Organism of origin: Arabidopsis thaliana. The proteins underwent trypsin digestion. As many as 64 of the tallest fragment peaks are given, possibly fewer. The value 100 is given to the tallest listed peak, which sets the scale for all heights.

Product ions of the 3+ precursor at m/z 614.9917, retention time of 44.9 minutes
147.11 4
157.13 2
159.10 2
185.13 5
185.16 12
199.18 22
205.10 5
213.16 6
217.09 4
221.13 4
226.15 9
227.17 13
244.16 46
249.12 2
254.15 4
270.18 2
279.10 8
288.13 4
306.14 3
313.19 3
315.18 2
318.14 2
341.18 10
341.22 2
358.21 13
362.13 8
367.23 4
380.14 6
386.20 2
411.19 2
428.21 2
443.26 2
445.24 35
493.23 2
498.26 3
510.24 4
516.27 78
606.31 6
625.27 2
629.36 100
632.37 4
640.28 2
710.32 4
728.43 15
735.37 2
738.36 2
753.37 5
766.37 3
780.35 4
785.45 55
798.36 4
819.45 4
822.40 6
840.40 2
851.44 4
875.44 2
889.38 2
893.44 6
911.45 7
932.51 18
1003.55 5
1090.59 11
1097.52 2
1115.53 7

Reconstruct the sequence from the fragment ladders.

The precursor has m/z 614.9917 and charge 3+, which gives a neutral mass of 1841.953 Da.

Starting from water plus a proton (19.018), the y series reads from the C-terminus:
y1 147.11: +128.09 = K
y2 244.16: +97.05 = P
y3 358.21: +114.05 = N
y4 445.24: +87.03 = S
y5 516.27: +71.03 = A
y6 629.36: +113.09 = L/I
y7 728.43: +99.07 = V
y8 785.45: +57.02 = G
y9 932.51: +147.06 = F
y10 1003.55: +71.04 = A
y11 1090.59: +87.04 = S
Last y ion to MH+: 752.37 = a stretch of undetermined residues

b series, N-terminal residue first, counted from a proton (1.007):
b2 227.17: +226.16 = perhaps L/I + L/I
b ion 606.31: +379.14 = a stretch of undetermined residues
b ion 753.37: +147.06 = F
b ion 911.45: +158.08 = possibly A + S, or G + T (order not shown)
b ion 1115.53: +204.08 = possibly F + G (order not shown)

That gives (226.16 Da)(379.14 Da)FSAFGVLASNPK; these steps do not settle the rest. Any L could be I.

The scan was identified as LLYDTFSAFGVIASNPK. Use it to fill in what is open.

Gap 226.16 -> LL (226.168)
Gap 379.14 -> YDT (379.138)
The peptide's calculated mass is 1841.956 Da.

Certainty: 0.99
Identified fragments:
y1 +K	147.11
y2 +P	244.16
y3 +N	358.21
y4 +S	445.24
y5 +A	516.27
y6 +I	629.36
y6^2+	315.18
y7 +V	728.43
y8 +G	785.45
y9 +F	932.51
y10 +A	1003.55
y11 +S	1090.59
b2 +LL	227.17
b5 +YDT	606.31
b6 +F	753.37
b8 +SA	911.45
b10 +FG	1115.53
y2-H2O	226.15
y3-NH3	341.18
y4-NH3	428.21
y5-H2O	498.26
b6-H2O	735.37
b7-H2O	822.40
b8-H2O	893.44
b10-H2O	1097.52
a2	199.18
int. IA-CO	157.13
int. IA	185.13
int. VI-CO	185.16
int. FG	205.10
int. VI	213.16
int. TF-CO	221.13
int. TF	249.12
int. GVI	270.18
int. YD	279.10
int. FSA-H2O	288.13
int. FSA	306.14
int. GVIA	341.22
int. YDT-H2O	362.13
int. YDT	380.14
int. IASN	386.20
int. LYDT	493.23